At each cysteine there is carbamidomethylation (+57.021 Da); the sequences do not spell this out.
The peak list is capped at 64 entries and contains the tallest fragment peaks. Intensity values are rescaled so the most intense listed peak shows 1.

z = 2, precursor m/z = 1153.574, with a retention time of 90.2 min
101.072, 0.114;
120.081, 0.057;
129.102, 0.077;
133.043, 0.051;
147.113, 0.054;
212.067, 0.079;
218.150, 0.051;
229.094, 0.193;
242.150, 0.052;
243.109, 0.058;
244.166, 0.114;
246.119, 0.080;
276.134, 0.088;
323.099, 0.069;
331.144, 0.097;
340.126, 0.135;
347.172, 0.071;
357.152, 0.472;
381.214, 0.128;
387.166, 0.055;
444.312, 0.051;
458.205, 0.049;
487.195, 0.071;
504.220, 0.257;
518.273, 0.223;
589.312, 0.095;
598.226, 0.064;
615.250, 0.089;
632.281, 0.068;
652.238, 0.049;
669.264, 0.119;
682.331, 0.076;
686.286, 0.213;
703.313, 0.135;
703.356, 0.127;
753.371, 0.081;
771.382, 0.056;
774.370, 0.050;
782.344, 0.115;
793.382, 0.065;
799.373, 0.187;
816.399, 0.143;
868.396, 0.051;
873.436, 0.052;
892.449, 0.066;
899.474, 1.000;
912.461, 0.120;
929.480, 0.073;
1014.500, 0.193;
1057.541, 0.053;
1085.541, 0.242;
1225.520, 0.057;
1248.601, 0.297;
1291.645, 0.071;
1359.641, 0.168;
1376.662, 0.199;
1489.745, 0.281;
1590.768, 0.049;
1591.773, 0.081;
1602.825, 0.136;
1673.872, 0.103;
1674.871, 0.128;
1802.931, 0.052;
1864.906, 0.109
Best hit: NNQFQALLQYADPVNAHYAK picked at isotope +1
Match confidence: 90%
Modified residues: none
Molecular formula: C104H153N29O31
Calculated mass: 2304.1287 Da
Share of listed intensity explained: 79%
Bond coverage: 17 of 19
Protein's organism: Homo sapiens
Residues whose order the peaks leave open: P13-V14
Fragment assignments: 101.072 -> imm(Q), 120.081 -> imm(F), 129.102 -> y1-18, 147.113 -> y1, 212.067 -> b2-17, 218.150 -> y2, 229.094 -> b2, 242.150 -> LQ internal, 243.109 -> NQ internal, 276.134 -> QF internal, 340.126 -> b3-17, 347.172 -> FQA internal, 357.152 -> b3, 381.214 -> y3, 487.195 -> b4-17, 504.220 -> b4, 518.273 -> y4, 589.312 -> y5, 615.250 -> b5-17, 632.281 -> b5, 682.331 -> PVNAHY internal, 686.286 -> b6-17, 703.313 -> b6, 703.356 -> y6, 799.373 -> b7-17, 816.399 -> b7, 899.474 -> y8, 912.461 -> b8-17, 929.480 -> b8, 1014.500 -> y9, 1057.541 -> b9, 1085.541 -> y10, 1248.601 -> y11, 1291.645 -> b11, 1359.641 -> y12-17, 1376.662 -> y12, 1489.745 -> y13, 1602.825 -> y14, 1673.872 -> y15, 1674.871 -> y15 isotope

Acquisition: Sample: Homo sapiens. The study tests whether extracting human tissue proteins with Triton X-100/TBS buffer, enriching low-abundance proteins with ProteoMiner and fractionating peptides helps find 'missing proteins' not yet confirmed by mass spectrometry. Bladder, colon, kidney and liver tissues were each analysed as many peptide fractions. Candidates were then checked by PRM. Sample conditions: material: bladder tissue; method: LC-MS/MS, Q Exactive HF. Cleaved with trypsin. Fragmentation type: HCD.